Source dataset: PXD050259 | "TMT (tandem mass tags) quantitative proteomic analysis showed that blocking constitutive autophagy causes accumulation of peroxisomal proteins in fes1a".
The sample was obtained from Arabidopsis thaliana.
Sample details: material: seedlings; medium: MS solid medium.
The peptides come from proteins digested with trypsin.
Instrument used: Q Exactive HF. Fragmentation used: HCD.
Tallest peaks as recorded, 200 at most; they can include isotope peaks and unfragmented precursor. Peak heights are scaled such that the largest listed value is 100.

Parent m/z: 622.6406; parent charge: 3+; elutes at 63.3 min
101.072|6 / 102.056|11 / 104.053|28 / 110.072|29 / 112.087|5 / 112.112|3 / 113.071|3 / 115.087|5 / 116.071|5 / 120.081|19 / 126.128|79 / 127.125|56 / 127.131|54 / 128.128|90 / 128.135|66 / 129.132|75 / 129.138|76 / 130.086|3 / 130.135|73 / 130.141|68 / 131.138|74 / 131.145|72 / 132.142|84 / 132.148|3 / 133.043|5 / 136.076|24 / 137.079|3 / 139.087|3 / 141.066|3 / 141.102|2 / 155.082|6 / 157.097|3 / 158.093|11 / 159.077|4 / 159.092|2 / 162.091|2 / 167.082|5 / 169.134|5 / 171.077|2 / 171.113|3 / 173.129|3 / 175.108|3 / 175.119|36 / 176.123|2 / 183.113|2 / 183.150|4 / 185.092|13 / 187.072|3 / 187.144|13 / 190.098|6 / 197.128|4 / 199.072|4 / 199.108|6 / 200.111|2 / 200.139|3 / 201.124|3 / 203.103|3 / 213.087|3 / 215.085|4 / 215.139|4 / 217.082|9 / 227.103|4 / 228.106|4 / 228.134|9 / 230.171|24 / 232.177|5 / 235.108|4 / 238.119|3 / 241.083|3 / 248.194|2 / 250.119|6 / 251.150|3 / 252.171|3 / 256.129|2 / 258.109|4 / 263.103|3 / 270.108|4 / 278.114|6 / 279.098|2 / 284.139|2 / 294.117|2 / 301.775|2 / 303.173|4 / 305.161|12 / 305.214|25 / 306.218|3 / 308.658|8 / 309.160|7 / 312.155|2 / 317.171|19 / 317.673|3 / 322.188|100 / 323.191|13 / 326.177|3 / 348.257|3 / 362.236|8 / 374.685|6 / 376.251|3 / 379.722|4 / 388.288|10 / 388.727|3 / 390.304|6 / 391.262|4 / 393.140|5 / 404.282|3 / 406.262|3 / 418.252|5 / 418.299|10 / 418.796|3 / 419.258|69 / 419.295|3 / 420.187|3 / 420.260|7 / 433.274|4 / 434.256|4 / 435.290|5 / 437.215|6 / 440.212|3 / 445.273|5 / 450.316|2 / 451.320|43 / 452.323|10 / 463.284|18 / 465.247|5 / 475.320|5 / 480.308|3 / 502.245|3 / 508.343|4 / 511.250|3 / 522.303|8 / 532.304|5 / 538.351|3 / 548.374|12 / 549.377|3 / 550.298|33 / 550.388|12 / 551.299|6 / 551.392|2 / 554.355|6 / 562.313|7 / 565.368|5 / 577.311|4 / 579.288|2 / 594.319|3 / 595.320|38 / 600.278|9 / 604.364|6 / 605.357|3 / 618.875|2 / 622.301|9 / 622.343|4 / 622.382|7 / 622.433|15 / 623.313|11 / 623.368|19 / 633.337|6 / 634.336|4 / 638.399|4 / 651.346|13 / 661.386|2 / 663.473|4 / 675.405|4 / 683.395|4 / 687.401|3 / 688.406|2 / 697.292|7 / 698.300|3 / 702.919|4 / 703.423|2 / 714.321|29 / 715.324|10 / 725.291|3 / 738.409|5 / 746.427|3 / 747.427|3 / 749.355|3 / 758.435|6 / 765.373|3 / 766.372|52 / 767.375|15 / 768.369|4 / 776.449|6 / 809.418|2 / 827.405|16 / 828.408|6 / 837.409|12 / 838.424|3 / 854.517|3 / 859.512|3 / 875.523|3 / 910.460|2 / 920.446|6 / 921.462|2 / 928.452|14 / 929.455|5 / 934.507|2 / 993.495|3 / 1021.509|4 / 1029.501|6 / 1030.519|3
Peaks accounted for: imm(M) (104.053); imm(R-NH3) (112.087); imm(F) (120.081); reporter ion (126.128); reporter ion (127.125); reporter ion (127.131); reporter ion (128.128); reporter ion (128.135); reporter ion (129.132); reporter ion (129.138); reporter ion (130.135); reporter ion (130.141); reporter ion (131.138); reporter ion (131.145); reporter ion (132.142); reporter ion (132.148); imm(Y) (136.076); imm(Y) 13C (137.079); y1-NH3+ (158.093); internal DA-CO (159.077); internal TT-CO (175.108); y1+ (175.119); y1+ 13C (176.123); internal TT-H2O (185.092); internal DA (187.072); internal TL-CO (187.144); internal TL-H2O (197.128); internal TD-H2O (199.072); internal LN-CO (200.139); internal TT (203.103); internal TL (215.139); internal TD (217.082); internal LN (228.134); internal DF-CO (235.108); internal NY-CO (250.119); internal DF (263.103); internal NY (278.114); internal YD (279.098); y2-NH3+ (305.161); tag ion (305.214); tag ion 13C (306.218); y2+ (322.188); y2+ 13C (323.191); a1+ (391.262); internal NYD (393.140); b1+ (419.258); y3-NH3+ (420.187); b1+ 13C (420.260); y3+ (437.215); a2+ (522.303); b2+ (550.298); b2+ 13C (551.299); y4+ (600.278); b3-H2O+ (633.337); b3-H2O+ 13C (634.336); b3+ (651.346); y5-NH3+ (697.292); y5-NH3+ 13C (698.300); y5+ (714.321); y5+ 13C (715.324); b4+ (766.372); b4+ 13C (767.375); a5+ (809.418); y6+ (827.405); y6+ 13C (828.408); b5+ (837.409); b6-H2O+ (920.446); y7+ (928.452); y7+ 13C (929.455); y8+ (1029.501)
Peptide call: [+304.2071]-NMTDATTLNYDFR - very strong, 99%
Error: +2.7 ppm | Explained intensity: 69% | Bonds covered: 12 of 12 | Observed mass: 1864.900 Da | Order not fixed by the main ion series: none